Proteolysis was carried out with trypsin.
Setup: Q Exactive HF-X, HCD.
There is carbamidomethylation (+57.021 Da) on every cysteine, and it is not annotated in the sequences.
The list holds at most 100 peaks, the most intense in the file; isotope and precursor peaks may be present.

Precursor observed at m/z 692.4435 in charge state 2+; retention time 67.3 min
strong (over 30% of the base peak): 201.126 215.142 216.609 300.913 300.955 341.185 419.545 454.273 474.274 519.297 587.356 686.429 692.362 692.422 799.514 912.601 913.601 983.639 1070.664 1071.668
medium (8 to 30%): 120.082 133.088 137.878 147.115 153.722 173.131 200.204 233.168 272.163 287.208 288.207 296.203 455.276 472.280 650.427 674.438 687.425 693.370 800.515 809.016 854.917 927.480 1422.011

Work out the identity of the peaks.
173.13 (a2), 201.13 (b2), 272.16 (int(ISA)), 288.21 (y2), 296.20 (b3-H2O), 454.27 (b5-H2O), 455.28 (b5-H2O iso1), 472.28 (b5), 474.27 (y4), 587.36 (y5), 686.43 (y6), 799.51 (y7), 800.52 (y7 iso1), 912.60 (y8), 913.60 (y8 iso1), 983.64 (y9), 1070.66 (y10), 1071.67 (y10 iso1)

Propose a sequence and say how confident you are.
ISISALLVLGELR
Confidence: very strong, 99%